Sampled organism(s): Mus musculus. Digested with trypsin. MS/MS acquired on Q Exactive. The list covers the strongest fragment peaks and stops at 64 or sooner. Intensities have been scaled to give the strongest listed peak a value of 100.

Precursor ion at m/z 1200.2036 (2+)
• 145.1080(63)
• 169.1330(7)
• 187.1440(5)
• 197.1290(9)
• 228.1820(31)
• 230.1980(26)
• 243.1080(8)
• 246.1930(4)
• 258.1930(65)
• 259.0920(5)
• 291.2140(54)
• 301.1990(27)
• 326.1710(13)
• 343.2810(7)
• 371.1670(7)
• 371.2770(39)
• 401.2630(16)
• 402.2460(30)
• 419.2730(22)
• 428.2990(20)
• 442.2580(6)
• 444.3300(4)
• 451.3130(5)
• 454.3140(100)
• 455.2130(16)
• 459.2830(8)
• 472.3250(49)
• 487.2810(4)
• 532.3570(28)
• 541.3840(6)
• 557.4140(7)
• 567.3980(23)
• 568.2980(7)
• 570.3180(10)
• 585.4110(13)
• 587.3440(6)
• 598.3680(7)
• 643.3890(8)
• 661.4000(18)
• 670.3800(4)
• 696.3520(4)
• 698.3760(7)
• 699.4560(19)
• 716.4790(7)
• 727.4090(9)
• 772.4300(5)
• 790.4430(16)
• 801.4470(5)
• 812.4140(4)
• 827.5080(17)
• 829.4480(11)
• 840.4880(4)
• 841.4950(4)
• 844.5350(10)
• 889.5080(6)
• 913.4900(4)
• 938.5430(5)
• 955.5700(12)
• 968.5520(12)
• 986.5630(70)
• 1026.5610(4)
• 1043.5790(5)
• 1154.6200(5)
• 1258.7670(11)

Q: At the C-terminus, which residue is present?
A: Lysine, i.e. K.

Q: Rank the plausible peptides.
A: [iTRAQ4plex]-LITINQQWK[iTRAQ4plex]PVEELQK[iTRAQ4plex]
How sure: 0.99

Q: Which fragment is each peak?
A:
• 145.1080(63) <tag ion>
• 169.1330(7) <internal-PV-CO>
• 187.1440(5) <none>
• 197.1290(9) <internal-PV>
• 228.1820(31) <none>
• 230.1980(26) <a1>
• 243.1080(8) <internal-NQ>
• 246.1930(4) <none>
• 258.1930(65) <b1>
• 259.0920(5) <internal-EE>
• 291.2140(54) <y1>
• 301.1990(27) <none>
• 326.1710(13) <internal-PVE>
• 343.2810(7) <a2>
• 371.1670(7) <internal-NQQ>
• 371.2770(39) <b2>
• 401.2630(16) <y2-H2O>
• 402.2460(30) <y2-NH3>
• 419.2730(22) <y2>
• 428.2990(20) <none>
• 442.2580(6) <none>
• 444.3300(4) <a3>
• 451.3130(5) <none>
• 454.3140(100) <b3-H2O>
• 455.2130(16) <internal-PVEE>
• 459.2830(8) <internal-WK[iTRAQ4plex]>
• 472.3250(49) <b3>
• 487.2810(4) <none>
• 532.3570(28) <y3>
• 541.3840(6) <none>
• 557.4140(7) <a4>
• 567.3980(23) <b4-H2O>
• 568.2980(7) <internal-PVEEL>
• 570.3180(10) <none>
• 585.4110(13) <b4>
• 587.3440(6) <internal-QWK[iTRAQ4plex]>
• 598.3680(7) <internal-K[iTRAQ4plex]PVE>
• 643.3890(8) <y4-H2O>
• 661.4000(18) <y4>
• 670.3800(4) <none>
• 696.3520(4) <internal-PVEELQ>
• 698.3760(7) <none>
• 699.4560(19) <b5>
• 716.4790(7) <none>
• 727.4090(9) <none>
• 772.4300(5) <y5-H2O>
• 790.4430(16) <y5>
• 801.4470(5) <none>
• 812.4140(4) <none>
• 827.5080(17) <b6>
• 829.4480(11) <none>
• 840.4880(4) <none>
• 841.4950(4) <none>
• 844.5350(10) <none>
• 889.5080(6) <y6>
• 913.4900(4) <none>
• 938.5430(5) <b7-NH3>
• 955.5700(12) <b7>
• 968.5520(12) <y7-H2O>
• 986.5630(70) <y7>
• 1026.5610(4) <none>
• 1043.5790(5) <none>
• 1154.6200(5) <none>
• 1258.7670(11) <y8>

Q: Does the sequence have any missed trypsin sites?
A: None.